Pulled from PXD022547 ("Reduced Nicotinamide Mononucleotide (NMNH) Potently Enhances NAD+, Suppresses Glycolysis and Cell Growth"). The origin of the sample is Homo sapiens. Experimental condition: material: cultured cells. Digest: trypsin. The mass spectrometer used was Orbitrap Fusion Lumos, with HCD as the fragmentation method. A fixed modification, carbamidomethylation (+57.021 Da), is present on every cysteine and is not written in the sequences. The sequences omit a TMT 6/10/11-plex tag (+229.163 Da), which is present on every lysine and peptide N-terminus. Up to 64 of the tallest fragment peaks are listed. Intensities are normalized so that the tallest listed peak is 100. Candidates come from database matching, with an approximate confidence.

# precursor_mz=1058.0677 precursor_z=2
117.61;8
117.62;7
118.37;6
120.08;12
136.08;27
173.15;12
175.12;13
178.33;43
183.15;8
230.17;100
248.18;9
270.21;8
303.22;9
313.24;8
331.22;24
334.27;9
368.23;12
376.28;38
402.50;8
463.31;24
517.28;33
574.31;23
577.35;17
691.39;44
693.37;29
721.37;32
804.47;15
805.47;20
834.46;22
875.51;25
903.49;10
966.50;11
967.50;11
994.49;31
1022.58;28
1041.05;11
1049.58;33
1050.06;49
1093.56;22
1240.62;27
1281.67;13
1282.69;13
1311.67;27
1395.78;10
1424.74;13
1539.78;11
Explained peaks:
mz,ion
376.28,y1 +K
463.31,y2 +S
577.35,y3 +N
691.39,y4 +N
875.51,y6 +AI
1022.58,y7 +F
331.22,b1 +T
517.28,b3 +GE
574.31,b4 +G
721.37,b5 +F
834.46,b6 +L
994.49,b7 +C
1093.56,b8 +V
1240.62,b9 +F
1311.67,b10 +A
1424.74,b11 +I
303.22,a1
693.37,a5
966.50,a7
120.08,F immonium
230.17,whole tag
967.50,a7 M+1
ID: TGEGFLCVFAINNSK
Match probability: 0.99
Molecular formula: C89[13C]8H153N21[15N]2O27S | Precursor mass error: -1.3 ppm | Bond coverage: 13 of 14 | Source protein: GTPase NRas (NRAS, P01111) | Protein's organism: Homo sapiens | Stretches of unproven order: G2-E3